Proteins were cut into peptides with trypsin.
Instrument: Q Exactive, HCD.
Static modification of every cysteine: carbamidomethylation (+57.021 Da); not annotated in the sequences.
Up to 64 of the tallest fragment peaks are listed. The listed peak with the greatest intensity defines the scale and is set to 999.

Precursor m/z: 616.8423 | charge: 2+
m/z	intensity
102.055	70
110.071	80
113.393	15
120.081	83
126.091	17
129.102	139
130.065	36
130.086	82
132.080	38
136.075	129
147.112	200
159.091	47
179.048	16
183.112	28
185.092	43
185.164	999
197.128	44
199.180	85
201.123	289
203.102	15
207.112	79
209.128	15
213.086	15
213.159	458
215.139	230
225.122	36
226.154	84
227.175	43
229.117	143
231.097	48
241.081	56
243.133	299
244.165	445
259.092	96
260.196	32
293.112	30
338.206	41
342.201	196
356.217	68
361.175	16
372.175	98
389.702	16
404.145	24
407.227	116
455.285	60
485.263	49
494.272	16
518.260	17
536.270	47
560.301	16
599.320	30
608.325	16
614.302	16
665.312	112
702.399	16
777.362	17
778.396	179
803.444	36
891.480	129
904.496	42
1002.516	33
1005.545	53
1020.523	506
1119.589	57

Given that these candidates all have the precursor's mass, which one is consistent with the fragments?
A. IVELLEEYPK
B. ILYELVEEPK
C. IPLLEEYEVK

IVELLEEYPK, choice A. Matching b and y ions: 14 for A, 5 for B and 3 for C.

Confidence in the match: 99%
Ions assigned:
  102.06 Imm-E
  129.10 y1-18
  130.09 y1-17
  136.08 Imm-Y
  147.11 y1
  185.16 a2
  199.18 internal-LL-28
  201.12 internal-VE-28
  213.16 b2
  215.14 internal-EL-28
  225.12 internal-EL-18
  226.15 y2-18
  227.18 internal-LL
  229.12 internal-VE
  231.10 internal-EE-28
  241.08 internal-EE-18
  243.13 internal-EL
  244.17 y2
  259.09 internal-EE
  293.11 internal-EY
  338.21 internal-ELL-18
  342.20 b3
  356.22 internal-ELL
  372.18 internal-LEE
  389.70 y6^2+
  407.23 y3
  455.29 b4
  485.26 internal-ELLE
  518.26 y4-18
  536.27 y4
  560.30 y9^2+
  608.33 p-17^2+
  665.31 y5
  778.40 y6
  891.48 y7
  1002.52 y8-18
  1020.52 y8
  1119.59 y9